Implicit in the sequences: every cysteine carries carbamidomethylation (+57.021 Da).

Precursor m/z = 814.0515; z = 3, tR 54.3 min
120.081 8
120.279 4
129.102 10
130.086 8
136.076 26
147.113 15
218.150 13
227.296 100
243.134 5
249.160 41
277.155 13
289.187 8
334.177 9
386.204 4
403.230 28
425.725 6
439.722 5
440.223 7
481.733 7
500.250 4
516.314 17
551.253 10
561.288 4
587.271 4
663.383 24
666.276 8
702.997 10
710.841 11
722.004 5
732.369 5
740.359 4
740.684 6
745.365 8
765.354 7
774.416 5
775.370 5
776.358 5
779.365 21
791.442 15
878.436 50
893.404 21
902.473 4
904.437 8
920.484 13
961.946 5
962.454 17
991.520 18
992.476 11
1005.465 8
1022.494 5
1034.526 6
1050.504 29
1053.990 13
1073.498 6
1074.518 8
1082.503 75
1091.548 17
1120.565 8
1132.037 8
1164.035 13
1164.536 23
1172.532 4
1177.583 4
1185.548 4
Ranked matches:
1. IYGPSDSASRDLWVNIDQM(ox)EK - secure, 99%
Theoretical neutral mass: 2439.1376 Da; Mass error: -2.0 ppm; Intensity explained: 46%; From protein: Plexin domain-containing protein 2 (PLXDC2, Q6UX71); Species: Homo sapiens; Order taken from the database: S7-W13, Q18-E20
Fragment annotation:
y1-H2O+ 129.10
y1-NH3+ 130.09
Imm-Y 136.08
y1+ 147.11
a2+ 249.16
b2+ 277.16
b3+ 334.18
b5-H2O+ 500.25
y4+ 551.25
y5+ 666.28
y18+++ 703.00
y19+++ 722.00
y20+++ 776.36
y6+ 779.37
y7+ 893.40
y15++ 904.44
y16++ 961.95
y8+ 992.48
y17++ 1005.47
y19-CH4SO++ 1050.50
y18++ 1053.99
y19-H2O++ 1073.50
y19++ 1082.50
y20-CH4SO++ 1132.04
y20++ 1164.04
y20++ isotope 1164.54

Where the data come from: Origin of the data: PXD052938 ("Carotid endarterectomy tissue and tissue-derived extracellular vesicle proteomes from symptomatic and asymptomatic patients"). The sample analysed here came from Homo sapiens. Digestion enzyme: trypsin. Fragmentation by HCD; spectra measured on Orbitrap Exploris 480.